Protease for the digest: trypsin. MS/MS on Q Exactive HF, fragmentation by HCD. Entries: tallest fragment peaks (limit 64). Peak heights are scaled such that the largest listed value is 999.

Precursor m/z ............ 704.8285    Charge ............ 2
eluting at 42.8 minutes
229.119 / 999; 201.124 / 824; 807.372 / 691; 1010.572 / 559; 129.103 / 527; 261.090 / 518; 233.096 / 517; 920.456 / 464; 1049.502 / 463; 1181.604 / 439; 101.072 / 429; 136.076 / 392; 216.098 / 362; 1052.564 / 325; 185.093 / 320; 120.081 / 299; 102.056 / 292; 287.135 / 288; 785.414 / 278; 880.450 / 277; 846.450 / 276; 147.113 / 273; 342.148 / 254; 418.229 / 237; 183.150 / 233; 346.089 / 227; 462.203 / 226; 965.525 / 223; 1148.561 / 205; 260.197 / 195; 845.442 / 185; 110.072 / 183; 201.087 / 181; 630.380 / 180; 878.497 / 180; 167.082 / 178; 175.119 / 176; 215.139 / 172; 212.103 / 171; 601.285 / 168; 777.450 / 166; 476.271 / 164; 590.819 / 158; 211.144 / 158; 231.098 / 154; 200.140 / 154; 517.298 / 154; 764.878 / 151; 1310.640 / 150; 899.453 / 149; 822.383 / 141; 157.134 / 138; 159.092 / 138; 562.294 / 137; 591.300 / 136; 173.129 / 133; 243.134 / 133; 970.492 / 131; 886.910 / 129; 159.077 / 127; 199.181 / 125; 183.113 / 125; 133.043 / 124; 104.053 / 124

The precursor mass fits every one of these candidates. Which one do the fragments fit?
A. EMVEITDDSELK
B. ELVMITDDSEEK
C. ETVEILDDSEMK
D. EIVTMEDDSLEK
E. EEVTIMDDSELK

Option: A; peptide: EMVEITDDSELK. b and y ions matched to peaks: 9 for A, 2 for B, 2 for C, 4 for D and 4 for E.

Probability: 99%
Assignments: 807.372 is y7, 129.103 is y1-H2O, 261.090 is b2, 233.096 is a2, 920.456 is y8, 1049.502 is y9, 102.056 is a1, 147.113 is y1, 342.148 is b3-H2O, 1148.561 is y10, 260.197 is y2, 476.271 is y4, 591.300 is y5, 104.053 is imm M